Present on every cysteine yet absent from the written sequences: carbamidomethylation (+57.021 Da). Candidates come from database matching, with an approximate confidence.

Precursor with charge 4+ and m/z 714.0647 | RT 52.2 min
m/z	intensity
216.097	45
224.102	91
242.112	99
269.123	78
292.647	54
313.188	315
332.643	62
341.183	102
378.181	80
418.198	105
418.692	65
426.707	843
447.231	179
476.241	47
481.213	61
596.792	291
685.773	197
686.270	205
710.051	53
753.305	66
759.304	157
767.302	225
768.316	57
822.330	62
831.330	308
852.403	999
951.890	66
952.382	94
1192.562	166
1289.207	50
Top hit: SGAQHYDSHSGQDYQPSGVPGNHGGGTR (90%)
Modified residues: none
Calculated monoisotopic mass: 2852.2247 Da
Precursor error: +1.7 ppm
Explained intensity: 85%
Cleavages seen: 11 of 27
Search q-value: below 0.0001
Identified fragments:
- 447.231: y5
- 292.647: y6++
- 378.181: y8++
- 852.403: y9
- 426.707: y9++
- 476.241: y10++
- 1192.562: y13
- 596.792: y13++
- 216.097: b3
- 481.213: b5
- 759.304: b7
- 685.773: b13++
- 767.302: b14++
- 831.330: b15++
- 951.890: b18++
- 418.198: y9-NH3++
- 822.330: b15-H2O++
- 224.102: int(PSG-H2O)
- 242.112: int(PSG)
- 269.123: int(PGN)
- 341.183: int(PSGV)
- 686.270: b13++ iso1

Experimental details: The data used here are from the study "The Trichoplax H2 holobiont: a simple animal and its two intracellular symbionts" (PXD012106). The sample is from Trichoplax sp. H2. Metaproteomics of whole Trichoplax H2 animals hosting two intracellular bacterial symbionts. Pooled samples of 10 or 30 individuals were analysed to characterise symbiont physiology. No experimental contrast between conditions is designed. The digesting enzyme was trypsin. Peptides were fragmented with HCD and the spectra were recorded on Q Exactive.